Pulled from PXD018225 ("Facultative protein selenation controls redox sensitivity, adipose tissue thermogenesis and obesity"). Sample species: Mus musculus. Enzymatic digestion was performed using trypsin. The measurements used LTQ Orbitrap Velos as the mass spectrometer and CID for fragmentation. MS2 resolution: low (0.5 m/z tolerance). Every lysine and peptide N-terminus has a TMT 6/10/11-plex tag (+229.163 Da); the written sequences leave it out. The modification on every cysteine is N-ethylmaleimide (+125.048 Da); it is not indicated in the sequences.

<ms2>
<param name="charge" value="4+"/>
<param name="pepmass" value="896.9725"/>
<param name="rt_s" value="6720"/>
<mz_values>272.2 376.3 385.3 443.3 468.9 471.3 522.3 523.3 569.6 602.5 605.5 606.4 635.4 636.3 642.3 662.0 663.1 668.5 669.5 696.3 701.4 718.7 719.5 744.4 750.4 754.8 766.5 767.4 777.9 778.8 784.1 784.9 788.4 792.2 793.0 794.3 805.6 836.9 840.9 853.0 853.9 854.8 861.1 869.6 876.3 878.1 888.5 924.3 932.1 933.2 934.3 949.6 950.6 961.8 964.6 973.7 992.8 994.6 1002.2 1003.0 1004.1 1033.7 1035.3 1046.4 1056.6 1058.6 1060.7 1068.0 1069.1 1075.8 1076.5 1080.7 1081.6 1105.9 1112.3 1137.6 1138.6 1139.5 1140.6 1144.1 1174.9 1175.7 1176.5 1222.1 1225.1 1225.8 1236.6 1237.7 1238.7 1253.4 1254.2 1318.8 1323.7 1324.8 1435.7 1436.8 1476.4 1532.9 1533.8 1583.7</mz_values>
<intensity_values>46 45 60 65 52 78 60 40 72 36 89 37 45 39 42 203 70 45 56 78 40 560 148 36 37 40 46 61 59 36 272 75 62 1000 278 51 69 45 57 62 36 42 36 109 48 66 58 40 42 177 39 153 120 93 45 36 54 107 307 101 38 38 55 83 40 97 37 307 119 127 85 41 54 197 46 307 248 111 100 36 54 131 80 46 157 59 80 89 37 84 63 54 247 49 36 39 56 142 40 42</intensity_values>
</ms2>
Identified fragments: 272.2 -> y2 +PR, 385.3 -> y3 +L, 522.3 -> y4 +H, 635.4 -> y5 +L, 805.6 -> y7 +GL, 949.6 -> y9 +GS, 1080.7 -> y10 +M, 1137.6 -> y11 +G, 1236.6 -> y12 +V, 861.1 -> y16²⁺, 1002.2 -> y19²⁺ +PGQ, 605.5 -> b8²⁺, 662.0 -> b9²⁺ +L, 792.2 -> b11²⁺ +LF, 933.2 -> b14²⁺ +PGQ, 961.8 -> b15²⁺ +G, 1253.4 -> b20²⁺, 1318.8 -> b21²⁺ +M, 1068.0 -> b27³⁺, 718.7 -> b10²⁺ or y14²⁺, 1075.8 -> y20²⁺ or b16²⁺, 1138.6 -> y11 13C
Peptide call: RPPSQCSVLLFPGQGCQAVGMGSGLLHLPR [almost certain, 99%]
Modified residues: only the fixed ones
Formula: C155[13C]4H255N44[15N]O43S3
Matched intensity: 42%
Backbone bonds with an ion: 14 of 29
Source protein: Malonyl-CoA-acyl carrier protein transacylase, mitochondrial (Mcat, Q8R3F5)
Residues: 55-84
Taxon: Mus musculus
Observed mass: 3583.861 Da
Residues the ladder does not order: R1-V8, L10-F11, P12-Q14, C16-A18, G22-S23, G24-L25, P29-R30